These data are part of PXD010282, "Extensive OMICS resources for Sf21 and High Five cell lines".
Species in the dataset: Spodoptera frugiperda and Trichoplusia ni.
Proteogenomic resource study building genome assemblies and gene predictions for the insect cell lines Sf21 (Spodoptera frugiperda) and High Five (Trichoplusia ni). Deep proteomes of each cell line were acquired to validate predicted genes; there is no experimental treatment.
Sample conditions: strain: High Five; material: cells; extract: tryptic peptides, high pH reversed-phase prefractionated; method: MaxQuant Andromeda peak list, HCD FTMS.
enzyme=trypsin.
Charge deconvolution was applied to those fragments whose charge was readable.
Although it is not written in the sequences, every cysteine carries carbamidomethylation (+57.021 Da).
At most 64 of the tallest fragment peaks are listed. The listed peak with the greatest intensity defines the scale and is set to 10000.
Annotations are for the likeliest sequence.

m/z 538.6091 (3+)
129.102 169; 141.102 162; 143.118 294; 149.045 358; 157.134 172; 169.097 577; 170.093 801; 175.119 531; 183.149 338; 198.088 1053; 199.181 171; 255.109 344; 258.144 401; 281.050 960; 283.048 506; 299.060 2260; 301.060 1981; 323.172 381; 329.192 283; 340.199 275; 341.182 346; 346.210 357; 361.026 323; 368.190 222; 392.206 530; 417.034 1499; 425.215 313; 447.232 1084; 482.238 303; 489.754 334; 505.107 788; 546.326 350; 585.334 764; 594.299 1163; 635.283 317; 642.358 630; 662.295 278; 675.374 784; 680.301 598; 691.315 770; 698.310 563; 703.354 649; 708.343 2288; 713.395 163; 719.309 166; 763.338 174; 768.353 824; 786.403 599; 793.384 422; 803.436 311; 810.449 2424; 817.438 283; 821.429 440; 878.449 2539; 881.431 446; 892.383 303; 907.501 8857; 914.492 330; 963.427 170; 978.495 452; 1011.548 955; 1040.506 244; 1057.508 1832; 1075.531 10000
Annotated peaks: {"129.102": "y1-18", "258.144": "y2-17", "346.210": "y3", "546.326": "y5", "675.374": "y6", "680.301": "b7-18", "698.310": "b7", "786.403": "y7-17", "793.384": "b8-18", "803.436": "y7"}
Best candidate: SEVHASSLQESLAQK
Match confidence: fairly high, 90%
Modifications: none
Calculated monoisotopic mass: 1612.8057 Da
Precursor mass error: -0.1 ppm
Explained intensity: 8%
Bond coverage: 5 of 14
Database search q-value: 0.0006
Precursor neutral mass: 1612.805 Da
Order not fixed by the main ion series: S1-S7, S11-L12, A13-K15